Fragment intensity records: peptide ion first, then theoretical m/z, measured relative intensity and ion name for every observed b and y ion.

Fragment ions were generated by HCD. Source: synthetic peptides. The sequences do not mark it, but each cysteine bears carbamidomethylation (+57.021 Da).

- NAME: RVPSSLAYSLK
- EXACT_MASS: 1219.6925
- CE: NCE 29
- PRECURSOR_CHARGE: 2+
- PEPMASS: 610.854
#MZ, height, Ion
147.1128, 82, y1
256.1768, 15, b2
260.1969, 53, y2
320.6925, 7, b6(2+)
347.2289, 48, y3
356.2110, 28, b7(2+)
391.2263, 1, y7(2+)
437.7427, 19, b8(2+)
440.2616, 3, b4
481.2587, 23, b9(2+)
483.2687, 8, y9(2+)
510.2922, 24, y4
527.2936, 10, b5
581.3293, 14, y5
640.3777, 42, b6
711.4148, 100, b7
781.4454, 3, y7
868.4775, 1, y8
874.4781, 60, b8
961.5101, 96, b9
965.5302, 23, y9
1064.5986, 9, y10
1074.5942, 81, b10
END

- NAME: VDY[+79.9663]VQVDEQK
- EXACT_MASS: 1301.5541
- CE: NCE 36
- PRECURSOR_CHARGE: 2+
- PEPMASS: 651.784
#MZ, height, Ion
147.1128, 11, y1
215.1026, 39, b2
275.1714, 18, y2
404.2140, 14, y3
458.1323, 100, b3
519.2409, 47, y4
557.2007, 12, b4
618.3093, 36, y5
685.2593, 11, b5
746.3679, 27, y6
845.4363, 22, y7
1088.4659, 12, y8
1203.4929, 14, y9
END

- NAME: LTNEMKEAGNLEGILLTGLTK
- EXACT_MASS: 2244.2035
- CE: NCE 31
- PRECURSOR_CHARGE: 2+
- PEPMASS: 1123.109
#MZ, height, Ion
147.1128, 9, y1
248.1605, 45, y2
418.2660, 64, y4
458.2245, 55, b4
519.3137, 100, y5
589.2650, 45, b5
632.3978, 55, y6
694.3297, 18, b13(2+)
717.3600, 18, b6
745.4818, 82, y7
750.8718, 18, b14(2+)
807.4138, 18, b15(2+)
828.9802, 18, y16(2+)
846.4026, 100, b7
894.5004, 55, y17(2+)
915.5873, 64, y9
917.4397, 73, b8
1016.0432, 45, y19(2+)
1044.6299, 18, y10
1066.5670, 27, y20(2+)
1328.7784, 91, y13
1399.8156, 73, y14
1528.8582, 64, y15
END

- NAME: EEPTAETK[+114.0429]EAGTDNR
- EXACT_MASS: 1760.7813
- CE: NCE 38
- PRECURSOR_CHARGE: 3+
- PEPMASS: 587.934
#MZ, height, Ion
175.1190, 8, y1
259.0925, 19, b2
289.1619, 93, y2
404.1888, 13, y3
502.7414, 7, y8(2+)
505.2365, 17, y4
528.2300, 2, b5
553.2653, 10, y9(2+)
562.2579, 100, y5
617.7866, 3, y10(2+)
633.2951, 98, y6
653.3051, 3, y11(2+)
703.8290, 3, y12(2+)
752.3553, 11, y13(2+)
762.3376, 80, y7
1004.4756, 17, y8
1105.5232, 19, y9
1234.5658, 9, y10
1305.6029, 11, y11
1406.6506, 6, y12
END

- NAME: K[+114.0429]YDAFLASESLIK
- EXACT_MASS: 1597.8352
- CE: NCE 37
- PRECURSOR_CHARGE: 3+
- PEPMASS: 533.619
#MZ, height, Ion
136.0744, 25, Y immonium
147.1128, 20, y1
187.1441, 12, y3(2+)
260.1969, 27, y2
373.2809, 9, y3
406.2085, 5, b2
460.3130, 33, y4
521.2354, 16, b3
589.3555, 22, y5
592.2725, 52, b4
676.3876, 77, y6
739.3409, 100, b5
747.4247, 95, y7
852.4250, 19, b6
860.5088, 17, y8
923.4622, 2, b7
END

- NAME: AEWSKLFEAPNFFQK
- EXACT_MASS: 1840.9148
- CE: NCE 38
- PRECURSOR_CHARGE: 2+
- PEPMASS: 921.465
#MZ, height, Ion
147.1128, 22, y1
201.0870, 38, b2
275.1714, 24, y2
387.1663, 23, b3
422.2398, 41, y3
474.1983, 21, b4
569.3082, 28, y4
602.2933, 3, b5
683.3511, 10, y5
715.3774, 31, b6
780.4039, 100, y6
851.4410, 42, y7
862.4457, 15, b7
980.4836, 16, y8
1062.5255, 18, b9
1127.5520, 31, y9
1240.6361, 20, y10
1273.6212, 4, b11
1368.7311, 4, y11
END

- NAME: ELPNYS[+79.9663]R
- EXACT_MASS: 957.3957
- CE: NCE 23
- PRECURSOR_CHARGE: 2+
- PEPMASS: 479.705
#MZ, height, Ion
175.1190, 3, y1
243.1339, 19, b2
342.1173, 2, y2
358.6418, 100, y5(2+)
415.1838, 1, y6(2+)
505.1806, 1, y3
619.2236, 3, y4
716.2763, 59, y5
END

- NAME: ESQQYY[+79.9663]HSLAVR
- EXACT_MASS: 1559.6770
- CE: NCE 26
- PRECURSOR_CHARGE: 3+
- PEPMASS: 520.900
#MZ, height, Ion
175.1190, 5, y1
217.0819, 2, b2
274.1874, 3, y2
341.7034, 6, y6(2+)
345.2245, 11, y3
458.3085, 4, y4
463.2182, 44, y7(2+)
544.7499, 100, y8(2+)
545.3406, 10, y5
608.7792, 22, y9(2+)
672.8085, 3, y10(2+)
682.3995, 6, y6
716.3245, 9, y11(2+)
925.4291, 2, y7
END

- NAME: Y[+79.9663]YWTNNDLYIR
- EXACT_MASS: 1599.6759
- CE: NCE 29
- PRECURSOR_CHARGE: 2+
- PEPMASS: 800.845
#MZ, height, Ion
175.1190, 15, y1
288.2030, 15, y2
407.1003, 18, b2
451.2664, 25, y3
564.3504, 16, y4
593.1796, 34, b3
597.7988, 15, y9(2+)
679.3774, 11, y5
694.2272, 5, b4
793.4203, 21, y6
907.4632, 52, y7
1008.5109, 100, y8
1194.5902, 42, y9
END